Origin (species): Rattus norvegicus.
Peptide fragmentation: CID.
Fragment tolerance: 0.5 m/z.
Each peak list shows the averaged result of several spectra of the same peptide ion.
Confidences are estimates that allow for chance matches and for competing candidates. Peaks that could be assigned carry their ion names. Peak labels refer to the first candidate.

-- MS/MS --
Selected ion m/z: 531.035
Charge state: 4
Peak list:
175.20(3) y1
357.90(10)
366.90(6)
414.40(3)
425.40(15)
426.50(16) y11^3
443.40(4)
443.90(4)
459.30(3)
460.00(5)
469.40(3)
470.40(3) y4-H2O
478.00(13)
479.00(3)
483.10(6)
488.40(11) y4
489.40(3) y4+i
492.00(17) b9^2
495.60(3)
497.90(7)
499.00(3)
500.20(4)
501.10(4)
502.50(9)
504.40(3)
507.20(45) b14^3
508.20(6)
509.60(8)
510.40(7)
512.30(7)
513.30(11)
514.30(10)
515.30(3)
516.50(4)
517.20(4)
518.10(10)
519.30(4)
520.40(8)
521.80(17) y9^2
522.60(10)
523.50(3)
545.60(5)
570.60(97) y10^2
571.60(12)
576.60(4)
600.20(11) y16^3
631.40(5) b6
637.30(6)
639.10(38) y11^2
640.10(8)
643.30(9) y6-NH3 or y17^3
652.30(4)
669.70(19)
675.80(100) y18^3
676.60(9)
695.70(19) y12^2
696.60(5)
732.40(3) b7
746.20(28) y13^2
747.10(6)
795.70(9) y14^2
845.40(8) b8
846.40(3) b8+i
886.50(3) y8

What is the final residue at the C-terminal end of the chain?
R, arginine.

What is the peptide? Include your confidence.
PPEAHVTLHPRPEGDVTLR
Confidence: 0.99